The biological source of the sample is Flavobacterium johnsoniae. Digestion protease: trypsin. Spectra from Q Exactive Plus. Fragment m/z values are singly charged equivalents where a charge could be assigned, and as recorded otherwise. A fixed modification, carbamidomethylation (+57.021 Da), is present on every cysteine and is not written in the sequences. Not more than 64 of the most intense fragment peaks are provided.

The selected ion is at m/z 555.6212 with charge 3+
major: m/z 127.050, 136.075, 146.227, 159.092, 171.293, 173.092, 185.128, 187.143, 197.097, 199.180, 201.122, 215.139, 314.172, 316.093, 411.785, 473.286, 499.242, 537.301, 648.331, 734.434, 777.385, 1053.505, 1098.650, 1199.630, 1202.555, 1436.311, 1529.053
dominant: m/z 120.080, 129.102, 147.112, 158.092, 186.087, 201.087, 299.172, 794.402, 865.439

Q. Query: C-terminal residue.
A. Lysine, K.

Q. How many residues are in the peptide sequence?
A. A total of 15 residues.

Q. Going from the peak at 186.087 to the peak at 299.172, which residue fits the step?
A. Difference 113.085, in line with leucine or isoleucine (L/I) (residue mass 113.084).

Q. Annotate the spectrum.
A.
  147.112 y1 +K
  537.301 y4 +NYL
  794.402 y6 +EQ
  865.439 y7 +A
  1053.505 y9 +ST
  648.331 y11 2+ +EL
  186.087 b2 +NA
  299.172 b3 +I
  499.242 b5 +AE
  129.102 y1-H2O
  777.385 y6-NH3
  158.092 a2
  173.092 int. TA
  185.128 int. AI
  201.087 int. AE
  201.122 int. LS
  314.172 int. IAE
  136.075 Imm-Y

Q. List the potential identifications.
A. NAIAELSTAEQNYLK, 99%